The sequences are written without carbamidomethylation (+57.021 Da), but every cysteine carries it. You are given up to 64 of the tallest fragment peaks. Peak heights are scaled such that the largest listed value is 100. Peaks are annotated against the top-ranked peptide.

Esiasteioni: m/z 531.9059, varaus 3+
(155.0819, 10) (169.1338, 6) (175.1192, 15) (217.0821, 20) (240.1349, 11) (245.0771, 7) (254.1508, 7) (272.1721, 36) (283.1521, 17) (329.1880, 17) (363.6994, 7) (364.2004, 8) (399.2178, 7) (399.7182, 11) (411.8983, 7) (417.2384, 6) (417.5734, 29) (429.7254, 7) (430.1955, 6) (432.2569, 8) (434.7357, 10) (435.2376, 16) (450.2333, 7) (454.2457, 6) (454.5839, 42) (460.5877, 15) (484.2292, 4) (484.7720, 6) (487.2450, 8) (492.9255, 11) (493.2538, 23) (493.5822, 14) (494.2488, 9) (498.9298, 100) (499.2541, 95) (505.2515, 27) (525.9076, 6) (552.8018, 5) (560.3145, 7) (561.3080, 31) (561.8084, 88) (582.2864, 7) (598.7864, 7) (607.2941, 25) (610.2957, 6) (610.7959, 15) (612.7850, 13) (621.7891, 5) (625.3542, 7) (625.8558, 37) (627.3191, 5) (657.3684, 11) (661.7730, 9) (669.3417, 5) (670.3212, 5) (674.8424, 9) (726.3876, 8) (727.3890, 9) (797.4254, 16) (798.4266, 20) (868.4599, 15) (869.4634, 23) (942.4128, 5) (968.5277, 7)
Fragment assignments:
m/z 175.1192: y1
m/z 272.1721: y2
m/z 283.1521: b3-H3PO4
m/z 429.7254: y7^2
m/z 494.2488: y8^2
m/z 525.9076: precursor-H2O^3
m/z 598.7864: y10-NH3^2
m/z 607.2941: y10^2
m/z 612.7850: b11-H3PO4^2
m/z 661.7730: b11^2
m/z 670.3212: y12-H3PO4^2
Candidate: RGS[Phospho]PEEATEREPR
Est. probability: 0.99
Mods: phosphorylation on S3
Molecular formula: C60H101N22O27P
Monoisotopic mass: 1592.6944 Da
Mass error: +0.9 ppm
Bond coverage: 5 of 12
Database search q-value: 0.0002
Source protein: Voltage-dependent N-type calcium channel subunit alpha-1B (Cacna1b, O55017)
Residues whose order the peaks leave open: R1-S3, P4-E5, A7-E11

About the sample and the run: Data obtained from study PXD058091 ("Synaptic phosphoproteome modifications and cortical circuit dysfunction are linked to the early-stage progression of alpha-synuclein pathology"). Organism(s): Mus musculus. Sample conditions: strain: C57; material: sensorimotor cortex homogenate; treatment: monomeric alpha-synuclein (control); time: 3 months post-injection; extract: phosphopeptide enrichment (PolyMAC). Enzyme: trypsin. Mass spectrometer Orbitrap Fusion Lumos, fragmentation HCD.